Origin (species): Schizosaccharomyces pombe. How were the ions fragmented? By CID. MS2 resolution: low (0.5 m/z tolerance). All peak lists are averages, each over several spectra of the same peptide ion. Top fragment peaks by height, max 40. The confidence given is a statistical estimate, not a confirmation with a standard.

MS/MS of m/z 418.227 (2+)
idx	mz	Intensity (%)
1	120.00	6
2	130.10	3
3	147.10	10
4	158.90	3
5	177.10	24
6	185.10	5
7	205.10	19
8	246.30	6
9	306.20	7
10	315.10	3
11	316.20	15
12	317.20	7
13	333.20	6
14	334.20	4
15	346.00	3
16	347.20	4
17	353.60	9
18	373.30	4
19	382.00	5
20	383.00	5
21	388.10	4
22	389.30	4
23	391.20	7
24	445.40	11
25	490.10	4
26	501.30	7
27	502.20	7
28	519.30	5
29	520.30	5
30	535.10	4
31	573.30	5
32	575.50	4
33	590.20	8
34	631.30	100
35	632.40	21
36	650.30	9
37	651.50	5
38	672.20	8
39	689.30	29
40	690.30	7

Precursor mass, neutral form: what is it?
In daltons, 834.439, from (m/z − 1.00728) × 2.

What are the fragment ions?
120.00 is imm. F, 130.10 is y1-17, 147.10 is y1, 177.10 is a2, 205.10 is b2, 246.30 is y2, 316.20 is y5^2+, 317.20 is y3, 373.30 is b3-18, 391.20 is b3, 445.40 is y4, 501.30 is b4-18, 519.30 is b4, 573.30 is b5-17, 590.20 is b5, 631.30 is y5, 632.40 is y5 isotope, 689.30 is b6, 690.30 is b6 isotope

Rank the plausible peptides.
GFWQAVK [very high]

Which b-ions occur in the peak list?
b2, b3, b4, b5 and b6.

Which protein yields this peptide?
Myo-inositol transporter 2 (itr2, P87110), residues 537 to 543.